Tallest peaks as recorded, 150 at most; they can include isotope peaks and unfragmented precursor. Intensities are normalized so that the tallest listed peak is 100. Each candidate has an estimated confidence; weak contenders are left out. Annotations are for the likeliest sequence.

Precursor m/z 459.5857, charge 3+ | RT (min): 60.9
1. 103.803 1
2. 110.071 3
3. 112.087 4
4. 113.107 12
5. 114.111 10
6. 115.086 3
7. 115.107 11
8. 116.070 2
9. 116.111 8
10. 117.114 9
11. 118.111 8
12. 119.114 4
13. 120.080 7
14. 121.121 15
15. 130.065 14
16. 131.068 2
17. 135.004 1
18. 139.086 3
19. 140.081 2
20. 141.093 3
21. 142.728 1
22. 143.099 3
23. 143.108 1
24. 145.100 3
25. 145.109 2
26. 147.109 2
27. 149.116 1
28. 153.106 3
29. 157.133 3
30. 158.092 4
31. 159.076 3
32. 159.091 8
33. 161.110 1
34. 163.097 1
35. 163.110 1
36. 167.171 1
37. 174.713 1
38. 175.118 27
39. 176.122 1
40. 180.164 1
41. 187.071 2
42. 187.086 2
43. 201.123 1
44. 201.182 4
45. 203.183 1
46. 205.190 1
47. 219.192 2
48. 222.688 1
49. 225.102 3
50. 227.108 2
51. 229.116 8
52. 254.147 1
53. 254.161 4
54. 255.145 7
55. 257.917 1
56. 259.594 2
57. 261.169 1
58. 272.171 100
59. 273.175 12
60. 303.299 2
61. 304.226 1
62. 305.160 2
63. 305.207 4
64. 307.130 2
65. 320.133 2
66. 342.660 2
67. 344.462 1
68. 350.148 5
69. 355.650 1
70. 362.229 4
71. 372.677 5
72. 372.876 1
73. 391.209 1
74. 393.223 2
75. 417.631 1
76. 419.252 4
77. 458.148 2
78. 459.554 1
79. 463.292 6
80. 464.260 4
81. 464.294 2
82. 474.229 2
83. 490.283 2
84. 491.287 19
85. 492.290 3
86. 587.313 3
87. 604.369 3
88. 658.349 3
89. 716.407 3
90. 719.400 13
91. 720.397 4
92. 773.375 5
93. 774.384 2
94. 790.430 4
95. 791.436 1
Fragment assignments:
175.118	y1
272.171	y2
474.229	y4
587.313	y5
658.349	y6
773.375	y7
491.287	b1
604.369	b2
719.400	b3
790.430	b4
158.092	y1-NH3
254.161	y2-H2O
255.145	y2-NH3
463.292	a1
159.076	internal-DA-CO
187.071	internal-DA
201.123	internal-LS
229.116	internal-ID
112.087	R-NH3 immonium
159.091	W immonium
113.107	reporter ion
114.111	reporter ion
115.107	reporter ion
116.111	reporter ion
117.114	reporter ion
118.111	reporter ion
119.114	reporter ion
121.121	reporter ion
176.122	y1 iso1
273.175	y2 iso1
464.294	a1 iso1
492.290	b1 iso1
720.397	b3 iso1
774.384	y7 iso1
791.436	b4 iso1
Peptide: (+304.21)-WIDALSDPR
Chance of being right: 99%
Modifications: an iTRAQ 8-plex tag on the N-terminus
Molecular formula: C55[13C]7H97N16[15N]O18
Observed mass: 1375.735 Da
Stretches of unproven order: S6-D7

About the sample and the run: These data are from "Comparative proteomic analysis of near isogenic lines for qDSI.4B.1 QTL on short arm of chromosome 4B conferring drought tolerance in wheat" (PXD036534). Source organism: Triticum aestivum. Sample details: strain: near-isogenic line pair qDSI.4B.1-8; material: flag leaf; time: 7 days after anthesis; fraction: 8. Cleavage enzyme: trypsin. Note that the instrument was Q Exactive HF.